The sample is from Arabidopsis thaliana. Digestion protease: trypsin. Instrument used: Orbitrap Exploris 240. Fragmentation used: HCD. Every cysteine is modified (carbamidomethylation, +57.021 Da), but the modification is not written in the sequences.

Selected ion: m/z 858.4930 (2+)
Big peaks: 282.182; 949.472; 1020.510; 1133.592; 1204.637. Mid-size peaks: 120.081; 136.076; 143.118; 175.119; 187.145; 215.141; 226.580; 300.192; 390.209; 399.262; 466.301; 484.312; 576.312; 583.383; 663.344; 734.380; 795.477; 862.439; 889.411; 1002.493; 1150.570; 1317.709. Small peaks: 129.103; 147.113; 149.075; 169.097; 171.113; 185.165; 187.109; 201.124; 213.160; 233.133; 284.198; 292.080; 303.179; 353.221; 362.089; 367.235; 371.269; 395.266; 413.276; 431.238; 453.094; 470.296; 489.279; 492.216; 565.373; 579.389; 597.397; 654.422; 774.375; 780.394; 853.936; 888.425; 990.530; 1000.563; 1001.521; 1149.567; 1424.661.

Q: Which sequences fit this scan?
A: VSLVLALASQASSVSQR
How sure: 99%

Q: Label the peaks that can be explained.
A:
1020.510  y10
949.472  y9
1133.592  y11
1204.637  y12
282.182  b3-18
1317.709  y13
300.192  b3
390.209  y3
175.119  y1
734.380  y7
663.344  y6
862.439  y8
1002.493  y10-18
399.262  b4
576.312  y5
583.383  b6
413.276  int(SLVL)
213.160  int(LV)
185.165  int(LV-28)
187.109  b2
201.124  int(SL)
489.279  y4
169.097  b2-18
565.373  b6-18
303.179  y2
284.198  int(VLA)
371.269  a4

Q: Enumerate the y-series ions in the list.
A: y1, y2, y3, y4, y5, y6, y7, y8, y9, y10, y11, y12 and y13.

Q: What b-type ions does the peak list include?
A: b2, b3, b4 and b6.